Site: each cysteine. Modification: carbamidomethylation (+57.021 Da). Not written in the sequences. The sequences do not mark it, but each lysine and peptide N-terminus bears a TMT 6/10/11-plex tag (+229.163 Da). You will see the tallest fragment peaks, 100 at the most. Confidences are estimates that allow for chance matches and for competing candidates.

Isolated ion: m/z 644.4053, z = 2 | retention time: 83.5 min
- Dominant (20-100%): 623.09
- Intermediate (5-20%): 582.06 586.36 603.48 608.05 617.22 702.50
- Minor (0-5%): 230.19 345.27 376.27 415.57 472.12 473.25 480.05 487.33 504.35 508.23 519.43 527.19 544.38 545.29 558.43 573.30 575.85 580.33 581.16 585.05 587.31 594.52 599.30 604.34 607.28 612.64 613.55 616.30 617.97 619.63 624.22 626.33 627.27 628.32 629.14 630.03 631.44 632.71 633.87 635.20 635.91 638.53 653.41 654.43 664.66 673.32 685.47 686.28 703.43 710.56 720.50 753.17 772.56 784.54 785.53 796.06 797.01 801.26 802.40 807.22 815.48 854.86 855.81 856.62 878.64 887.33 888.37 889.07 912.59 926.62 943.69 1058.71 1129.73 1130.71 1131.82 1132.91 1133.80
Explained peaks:
- y1 +K, 376.27
- y2 +Q, 504.35
- y3 +V, 603.48
- y4 +V, 702.50
- y5 +I, 815.48
- y6 +Q, 943.69
- b1 +D, 345.27
- b2 +Q, 473.25
- b5 +IVV, 784.54
- b6 +Q, 912.59
- y3 iso1, 604.34
- y4 iso1, 703.43
- b5 iso1, 785.53
First choice: DQIVVQK
Estimated probability: 0.90
Not ruled out: none found
Formula: C52[13C]8H104N12[15N]2O16; Monoisotopic mass: 1286.7964 Da; Error: -0.3 ppm; Bonds covered: 6 of 6; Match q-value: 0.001; Protein match: SH3 and cysteine-rich domain-containing protein 3 (Stac3, Q8BZ71); Position in protein: 327-333; Taxon: Mus musculus; Neutral mass: 1286.796 Da; Residues whose order the peaks leave open: none

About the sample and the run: Sample: Mus musculus. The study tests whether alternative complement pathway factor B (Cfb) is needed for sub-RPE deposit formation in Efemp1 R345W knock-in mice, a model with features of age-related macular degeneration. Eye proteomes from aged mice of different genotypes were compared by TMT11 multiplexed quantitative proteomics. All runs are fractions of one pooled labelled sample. The peptides come from proteins digested with trypsin. Instrument = Orbitrap Fusion Lumos; fragmentation = CID. Low-resolution MS/MS; allow 0.5 m/z on fragment masses.